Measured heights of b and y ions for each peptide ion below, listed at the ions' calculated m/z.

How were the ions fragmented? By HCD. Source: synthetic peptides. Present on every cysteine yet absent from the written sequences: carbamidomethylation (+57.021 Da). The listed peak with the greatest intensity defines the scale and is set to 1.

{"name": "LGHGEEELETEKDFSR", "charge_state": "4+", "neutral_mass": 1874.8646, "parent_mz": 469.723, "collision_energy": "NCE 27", "mzs": [175.1190,247.6215,262.1510,294.8154,308.1717,312.1428,326.6743,365.1932,375.5243,376.6641,391.1956,409.2194,433.2061,441.7194,494.2358,497.7274,506.2407,524.2463,562.7828,569.2603,588.2675,623.2784,627.3041,652.3413,691.8253,752.3210,781.3839,784.8574,865.4050,882.4316,1011.4742], "intensities": [0.030,0.040,0.070,0.010,0.060,0.110,0.120,0.030,0.090,0.190,0.070,0.190,0.050,0.740,0.140,0.400,1.000,0.280,0.810,0.030,0.490,0.270,0.250,0.160,0.070,0.540,0.070,0.090,0.070,0.070,0.020], "label": ["y1","b5^2+","y2","y7^3+","b3","b6^2+","y5^2+","b4","y9^3+","b7^2+","y6^2+","y3","b8^2+","y7^2+","b5","b9^2+","y8^2+","y4","y9^2+","y14^3+","y15^3+","b6","y10^2+","y5","y11^2+","b7","y6","y13^2+","b8","y7","y8"]}

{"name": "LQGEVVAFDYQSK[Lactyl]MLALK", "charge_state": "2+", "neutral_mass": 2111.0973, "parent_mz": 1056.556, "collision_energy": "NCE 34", "mzs": [147.1128,242.1499,260.1969,299.1714,331.2340,428.2140,444.3181,527.2824,575.3585,775.4746,862.5067,990.5652,1153.6285,1268.6555,1415.7239,1486.7610,1585.8295,1684.8978,1870.9619], "intensities": [0.319,0.854,0.241,0.434,0.280,0.464,0.351,0.184,0.366,0.190,0.500,0.258,0.421,0.481,0.630,1.000,0.558,0.141,0.162], "label": ["y1","b2","y2","b3","y3","b4","y4","b5","y5","y6","y7","y8","y9","y10","y11","y12","y13","y14","y16"]}

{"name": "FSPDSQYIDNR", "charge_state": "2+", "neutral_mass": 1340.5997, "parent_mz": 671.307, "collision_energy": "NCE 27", "mzs": [235.1077,289.1619,404.1888,517.2729,554.2569,597.7729,680.3362,808.3948,895.4268,1010.4537,1107.5065,1194.5386], "intensities": [0.070,0.120,0.060,0.070,1.000,0.080,0.110,0.040,0.120,0.080,0.180,0.010], "label": ["b2","y2","y3","y4","y9^2+","y10^2+","y5","y6","y7","y8","y9","y10"]}

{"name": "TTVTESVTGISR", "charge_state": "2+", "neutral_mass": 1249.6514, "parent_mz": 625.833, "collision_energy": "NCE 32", "mzs": [203.1026,262.1510,302.1711,375.2350,403.2187,432.2565,533.3042,632.3726,719.4046,848.4472,949.4949,1048.5634], "intensities": [0.240,0.070,0.040,0.020,0.040,0.120,0.260,0.150,0.540,0.450,1.000,0.400], "label": ["b2","y2","b3","y3","b4","y4","y5","y6","y7","y8","y9","y10"]}

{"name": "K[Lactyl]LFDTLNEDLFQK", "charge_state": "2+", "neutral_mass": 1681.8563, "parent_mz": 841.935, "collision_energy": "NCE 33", "mzs": [147.1128,275.1714,314.2074,422.2398,461.2758,535.3239,576.3028,650.3508,677.3505,779.3934,893.4363,1006.5204,1107.5681,1148.5470,1222.5950,1369.6635,1482.7474], "intensities": [0.216,0.260,0.978,0.505,0.552,0.512,0.144,0.310,0.088,0.226,0.483,0.341,0.465,0.039,0.545,1.000,0.195], "label": ["y1","y2","b2","y3","b3","y4","b4","y5","b5","y6","y7","y8","y9","b9","y10","y11","y12"]}

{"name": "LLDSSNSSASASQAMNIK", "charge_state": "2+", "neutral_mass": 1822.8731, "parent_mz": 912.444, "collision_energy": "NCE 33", "mzs": [147.1128,227.1754,260.1969,342.2024,374.2398,429.2344,505.2803,576.3174,630.3093,704.3760,717.3414,791.4080,862.4451,949.4772,1020.5143,1107.5463,1194.5784,1308.6212,1395.6533,1482.6853,1597.7123], "intensities": [0.210,0.490,0.130,0.360,0.400,0.170,0.420,0.460,0.050,0.210,0.050,0.600,0.440,1.000,0.700,0.940,0.620,0.330,0.220,0.130,0.160], "label": ["y1","b2","y2","b3","y3","b4","y4","y5","b6","y6","b7","y7","y8","y9","y10","y11","y12","y13","y14","y15","y16"]}

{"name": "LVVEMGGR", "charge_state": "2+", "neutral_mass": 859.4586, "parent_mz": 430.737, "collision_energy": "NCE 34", "mzs": [175.1190,213.1598,232.1404,289.1619,312.2282,420.2024,549.2449,648.3134,747.3818], "intensities": [0.523,0.259,0.010,0.085,0.010,0.418,0.391,1.000,0.155], "label": ["y1","b2","y2","y3","b3","y4","y5","y6","y7"]}

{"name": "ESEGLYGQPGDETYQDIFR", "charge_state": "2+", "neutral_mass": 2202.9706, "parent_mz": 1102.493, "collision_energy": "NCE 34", "mzs": [175.1190,217.0819,322.1874,403.1460,435.2714,516.2300,550.2984,670.8095,678.3569,679.2933,841.4203,864.3734,942.4680,1071.5105,1186.5375,1243.5590,1340.6117,1468.6703,1525.6918,1688.7551,1801.8391], "intensities": [0.104,0.038,0.070,0.044,0.186,0.046,0.050,0.046,0.064,0.016,0.061,0.013,0.101,0.166,0.040,0.063,1.000,0.020,0.243,0.100,0.008], "label": ["y1","b2","y2","b4","y3","b5","y4","y11^2+","y5","b6","y6","b8","y7","y8","y9","y10","y11","y12","y13","y14","y15"]}

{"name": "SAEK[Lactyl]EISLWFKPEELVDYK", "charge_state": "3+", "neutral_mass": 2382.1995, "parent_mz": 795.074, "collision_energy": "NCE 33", "mzs": [147.1128,159.0764,288.1190,310.1761,425.2031,488.2351,524.2715,560.7979,617.2777,637.3555,727.3718,730.3618,766.3981,783.9138,827.4298,883.9718,895.4407,930.4749,930.4778,948.4931,992.4935,1048.5511,1113.0725,1120.5885,1267.6569,1453.7362,1566.8203,1653.8523], "intensities": [0.218,0.440,0.117,0.681,0.260,0.107,0.122,0.097,0.100,0.061,0.082,0.054,0.049,0.072,0.250,0.202,0.043,0.064,0.064,0.219,1.000,0.099,0.045,0.283,0.256,0.172,0.042,0.065], "label": ["y1","b2","b3","y2","y3","b4","y4","y9^2+","b5","y5","y11^2+","b6","y6","y12^2+","y13^2+","y14^2+","y7","b15^2+","b8","y15^2+","y8","y16^2+","y17^2+","y9","y10","y11","y12","y13"]}

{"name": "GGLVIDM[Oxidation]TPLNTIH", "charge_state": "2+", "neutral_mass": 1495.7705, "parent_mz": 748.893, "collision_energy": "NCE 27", "mzs": [156.0768,228.1343,269.1608,327.2027,370.2085,440.2867,484.2514,555.3137,585.7948,635.3290,694.3882,702.3491,795.4359,803.3968,942.4713,1057.4983,1170.5823,1269.6508], "intensities": [0.330,0.900,0.040,0.880,0.090,0.190,0.090,0.060,0.150,0.140,0.670,0.070,0.270,0.110,0.240,1.000,0.760,0.090], "label": ["y1","b3","y2","b4","y3","b5","y4","b6","y10^2+","y11^2+","y6","b7","y7","b8","y8","y9","y10","y11"]}